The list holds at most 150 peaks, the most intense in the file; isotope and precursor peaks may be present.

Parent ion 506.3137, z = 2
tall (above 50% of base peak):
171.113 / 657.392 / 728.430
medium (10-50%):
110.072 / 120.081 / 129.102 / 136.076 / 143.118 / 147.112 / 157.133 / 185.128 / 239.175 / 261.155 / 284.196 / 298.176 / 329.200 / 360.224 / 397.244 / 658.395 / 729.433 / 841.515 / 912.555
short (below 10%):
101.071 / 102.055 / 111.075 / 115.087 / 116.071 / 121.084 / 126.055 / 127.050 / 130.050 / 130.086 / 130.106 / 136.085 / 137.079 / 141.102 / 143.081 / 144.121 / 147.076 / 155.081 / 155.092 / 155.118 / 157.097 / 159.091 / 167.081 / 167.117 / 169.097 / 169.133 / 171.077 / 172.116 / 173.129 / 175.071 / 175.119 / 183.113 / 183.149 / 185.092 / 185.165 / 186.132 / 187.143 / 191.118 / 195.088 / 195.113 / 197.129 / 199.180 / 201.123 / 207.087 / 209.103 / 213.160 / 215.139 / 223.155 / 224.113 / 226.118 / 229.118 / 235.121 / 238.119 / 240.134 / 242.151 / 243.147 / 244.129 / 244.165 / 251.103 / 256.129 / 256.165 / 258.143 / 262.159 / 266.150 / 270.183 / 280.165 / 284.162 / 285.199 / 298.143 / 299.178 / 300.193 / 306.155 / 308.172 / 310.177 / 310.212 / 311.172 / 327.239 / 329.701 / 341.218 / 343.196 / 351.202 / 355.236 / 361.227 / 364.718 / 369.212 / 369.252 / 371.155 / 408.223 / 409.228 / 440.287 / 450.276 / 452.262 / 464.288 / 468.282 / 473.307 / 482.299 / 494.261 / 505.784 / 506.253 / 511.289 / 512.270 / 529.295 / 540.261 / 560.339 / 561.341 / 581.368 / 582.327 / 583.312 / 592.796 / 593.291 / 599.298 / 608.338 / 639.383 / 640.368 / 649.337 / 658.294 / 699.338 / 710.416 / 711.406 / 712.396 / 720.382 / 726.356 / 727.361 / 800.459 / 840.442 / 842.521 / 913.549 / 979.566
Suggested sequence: VAIAPSLVNK
Match confidence: 99%
Calculated monoisotopic mass: 1010.6124 Da
Mass error: +0.4 ppm
Backbone bonds with an ion: 9 of 9
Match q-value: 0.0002
Labelled peaks:
129.102	y1-H2O
130.086	y1-NH3
130.106	y1-H2O 13C
141.102	internal-AP-CO
143.118	a2
144.121	a2 13C
147.112	y1
157.097	internal-PS-CO
157.133	internal-AI-CO
167.081	internal-PS-H2O
169.097	internal-AP
171.113	b2
172.116	b2 13C
173.129	internal-SL-CO
183.113	internal-SL-H2O
185.092	internal-PS
185.128	internal-AI
185.165	internal-LV-CO
186.132	internal-AI 13C
201.123	internal-SL
213.160	internal-LV
238.119	internal-APS-H2O
243.147	y2-H2O
244.129	y2-NH3
256.129	internal-APS
256.165	internal-AIA
261.155	y2
262.159	y2 13C
280.165	internal-PSL-H2O
284.196	b3
285.199	b3 13C
298.176	internal-PSL
299.178	internal-PSL 13C
300.193	internal-SLV
327.239	a4
329.200	y6 2+
329.701	y6 2+ 13C
343.196	y3-NH3
355.236	b4
360.224	y3
361.227	y3 13C
364.718	y7 2+
369.212	internal-IAPS
397.244	internal-PSLV
473.307	y4
511.289	internal-PSLVN
560.339	y5
561.341	y5 13C
639.383	y6-H2O
640.368	y6-NH3
657.392	y6
658.395	y6 13C
710.416	y7-H2O
711.406	y7-NH3
728.430	y7
729.433	y7 13C
841.515	y8
842.521	y8 13C
912.555	y9

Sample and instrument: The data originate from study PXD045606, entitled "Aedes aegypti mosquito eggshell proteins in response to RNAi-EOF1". Material from Aedes aegypti aegypti was analysed. Protein cleavage by trypsin. The data come from Q Exactive Plus.